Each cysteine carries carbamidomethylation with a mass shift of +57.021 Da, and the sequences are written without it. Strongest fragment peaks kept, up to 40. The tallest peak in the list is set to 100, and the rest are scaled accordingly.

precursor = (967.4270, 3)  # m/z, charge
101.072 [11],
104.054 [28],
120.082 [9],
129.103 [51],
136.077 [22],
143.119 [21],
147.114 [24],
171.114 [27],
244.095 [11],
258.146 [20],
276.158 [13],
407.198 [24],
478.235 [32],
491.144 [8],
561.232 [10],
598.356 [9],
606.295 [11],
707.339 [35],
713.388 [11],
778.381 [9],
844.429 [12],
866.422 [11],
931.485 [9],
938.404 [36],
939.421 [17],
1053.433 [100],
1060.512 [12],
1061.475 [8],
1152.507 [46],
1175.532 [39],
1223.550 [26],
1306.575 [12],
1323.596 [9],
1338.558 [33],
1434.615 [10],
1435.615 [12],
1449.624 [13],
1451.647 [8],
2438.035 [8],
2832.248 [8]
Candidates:
#1 AVIKN[+0.9840]ADMSEDMQQDAVDCATQAMEK | 0.99
Modifications: deamidation on N5 | Theoretical neutral mass: 2899.2344 Da | Precursor mass error: +8.5 ppm | Cleavages seen: 20 of 25 | Protein match: Dynein light chain 2, cytoplasmic (DYNLL2, Q96FJ2) | Location: 6-31 | Observed mass: 2899.259 Da | Order taken from the database: A1-V2, I3-A6, S9-E10
Fragment assignments: 101.072 [imm. Q], 104.054 [imm. M], 129.103 [y1-H2O], 143.119 [a2], 147.114 [y1], 171.114 [b2], 244.095 [int QD], 258.146 [y2-H2O], 276.158 [y2], 407.198 [y3], 478.235 [y4], 598.356 [b6], 606.295 [y5], 707.339 [y6], 713.388 [b7], 778.381 [y7], 844.429 [b8], 938.404 [y8], 1053.433 [y9], 1060.512 [b10], 1152.507 [y10], 1175.532 [b11], 1223.550 [y11], 1306.575 [b12], 1338.558 [y12], 1434.615 [b13], 1435.615 [b13 M+1], 1449.624 [y13-NH3]

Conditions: The sample originates from Homo sapiens. The sample: strain: HMEC; material: cell line. Digestion of the proteins employed trypsin. Fragmentation method: HCD.